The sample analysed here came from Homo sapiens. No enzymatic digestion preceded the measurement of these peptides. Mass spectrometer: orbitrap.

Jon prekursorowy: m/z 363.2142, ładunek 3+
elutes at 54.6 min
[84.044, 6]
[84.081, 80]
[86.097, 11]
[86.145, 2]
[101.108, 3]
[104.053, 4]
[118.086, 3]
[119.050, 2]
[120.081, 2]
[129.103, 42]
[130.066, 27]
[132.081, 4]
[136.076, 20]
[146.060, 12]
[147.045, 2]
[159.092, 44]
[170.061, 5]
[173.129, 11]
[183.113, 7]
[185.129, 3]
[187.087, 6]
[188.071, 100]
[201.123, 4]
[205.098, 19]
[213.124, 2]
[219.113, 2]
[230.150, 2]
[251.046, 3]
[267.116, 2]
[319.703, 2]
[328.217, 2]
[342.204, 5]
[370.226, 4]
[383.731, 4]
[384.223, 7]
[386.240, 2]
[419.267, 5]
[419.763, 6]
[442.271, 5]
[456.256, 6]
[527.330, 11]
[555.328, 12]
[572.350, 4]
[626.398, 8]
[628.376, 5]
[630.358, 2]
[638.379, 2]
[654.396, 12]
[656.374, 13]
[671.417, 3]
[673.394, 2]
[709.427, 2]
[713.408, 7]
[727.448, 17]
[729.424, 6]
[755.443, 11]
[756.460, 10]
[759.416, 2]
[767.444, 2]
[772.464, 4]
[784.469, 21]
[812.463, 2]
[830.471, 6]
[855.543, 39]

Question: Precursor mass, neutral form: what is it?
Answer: The neutral mass is 1086.621 Da, from (m/z − 1.00728) × 3.

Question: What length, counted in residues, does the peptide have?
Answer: 9 residues in total.

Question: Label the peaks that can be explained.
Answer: 84.044 = E-H2O immonium, 84.081 = K-NH3 immonium, 86.097 = L/I immonium, 101.108 = a1, 159.092 = W immonium, 187.087 = y1-H2O, 205.098 = y1, 213.124 = b2-NH3, 230.150 = b2, 319.703 = b6-NH3++, 328.217 = b6++, 383.731 = b7-H2O++, 384.223 = b7-NH3++, 386.240 = b4, 442.271 = b8++, 759.416 = y6, 767.444 = b7-NH3, 784.469 = b7

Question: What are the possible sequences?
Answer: KTVGLREVW, 99%